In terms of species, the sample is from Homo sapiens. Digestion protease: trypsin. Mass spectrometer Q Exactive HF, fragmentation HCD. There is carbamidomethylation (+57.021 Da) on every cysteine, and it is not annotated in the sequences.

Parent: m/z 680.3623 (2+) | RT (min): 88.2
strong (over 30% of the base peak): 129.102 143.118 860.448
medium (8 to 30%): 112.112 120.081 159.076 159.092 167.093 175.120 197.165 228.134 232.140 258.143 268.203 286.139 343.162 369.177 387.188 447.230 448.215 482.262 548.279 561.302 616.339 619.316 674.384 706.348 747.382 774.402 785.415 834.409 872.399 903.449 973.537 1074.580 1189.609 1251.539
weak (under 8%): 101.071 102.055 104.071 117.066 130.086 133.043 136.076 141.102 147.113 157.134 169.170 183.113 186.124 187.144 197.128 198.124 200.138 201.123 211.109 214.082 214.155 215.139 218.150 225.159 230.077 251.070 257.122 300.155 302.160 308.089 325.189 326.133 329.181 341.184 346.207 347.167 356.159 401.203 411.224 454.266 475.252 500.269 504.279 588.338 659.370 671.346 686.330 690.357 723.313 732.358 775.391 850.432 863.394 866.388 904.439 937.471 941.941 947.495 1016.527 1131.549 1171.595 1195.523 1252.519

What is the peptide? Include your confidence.
KEELGELFAQVP (98%)

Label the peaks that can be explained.
ion	m/z
Imm-Q	101.071
Imm-E	102.055
Imm-F	120.081
y2-H2O	197.128
y2	215.139
b2	258.143
b3-H2O	369.177
b3	387.188
b4-H2O	482.262
b4	500.269
y5	561.302
prec-H2O++	671.346
y6	674.384
b6	686.330
y7-H2O	785.415
y8	860.448
y9	973.537

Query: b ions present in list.
b2, b3, b4 and b6.

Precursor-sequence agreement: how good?
From the calculated m/z, 680.3614, an error of +1.4 ppm follows.